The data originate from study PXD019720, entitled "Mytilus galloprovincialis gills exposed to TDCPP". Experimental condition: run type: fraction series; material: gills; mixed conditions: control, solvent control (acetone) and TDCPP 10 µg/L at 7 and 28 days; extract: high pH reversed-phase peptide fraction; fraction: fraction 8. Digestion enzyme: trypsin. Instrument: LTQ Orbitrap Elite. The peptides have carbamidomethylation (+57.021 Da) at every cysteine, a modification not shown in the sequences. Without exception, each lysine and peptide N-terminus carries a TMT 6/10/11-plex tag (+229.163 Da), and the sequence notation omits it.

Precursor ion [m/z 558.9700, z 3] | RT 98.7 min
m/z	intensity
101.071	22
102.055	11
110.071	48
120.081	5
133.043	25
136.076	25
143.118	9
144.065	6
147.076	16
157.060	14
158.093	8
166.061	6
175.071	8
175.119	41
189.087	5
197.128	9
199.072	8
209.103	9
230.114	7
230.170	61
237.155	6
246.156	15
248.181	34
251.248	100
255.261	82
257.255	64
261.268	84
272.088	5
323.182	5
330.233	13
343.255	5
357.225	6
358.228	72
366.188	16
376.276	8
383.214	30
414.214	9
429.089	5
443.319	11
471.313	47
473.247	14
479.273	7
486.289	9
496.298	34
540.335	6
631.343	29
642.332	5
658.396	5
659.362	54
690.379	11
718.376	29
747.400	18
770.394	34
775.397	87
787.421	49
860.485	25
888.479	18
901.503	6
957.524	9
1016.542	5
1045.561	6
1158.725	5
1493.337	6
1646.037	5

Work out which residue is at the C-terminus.
R (arginine).

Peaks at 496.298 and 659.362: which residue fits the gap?
For a gap of 163.064, the match is tyrosine (Y), with residue mass 163.063.

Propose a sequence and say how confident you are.
QICSGLQYLHAR
Confidence: 99%

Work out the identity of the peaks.
101.071 imm(Q), 110.071 imm(H), 133.043 imm(C(cam)), 136.076 imm(Y), 158.093 y1-NH3, 175.119 y1, 209.103 internal-HA, 230.170 intact tag, 246.156 y2, 330.233 a1, 358.228 b1, 366.188 y3-NH3, 383.214 y3, 414.214 internal-YLH, 443.319 a2, 471.313 b2, 496.298 y4, 631.343 b3, 642.332 y5-NH3, 659.362 y5, 690.379 a4, 718.376 b4, 747.400 a5, 770.394 y6-NH3, 775.397 b5, 787.421 y6, 860.485 a6, 888.479 b6, 957.524 y8, 1016.542 b7

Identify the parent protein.
non-specific serine/threonine protein kinase (MGAL_10B009719, A0A8B6DTD9), residues 118 to 129.

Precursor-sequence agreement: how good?
The calculated m/z is 558.9698, so the error is +0.4 ppm.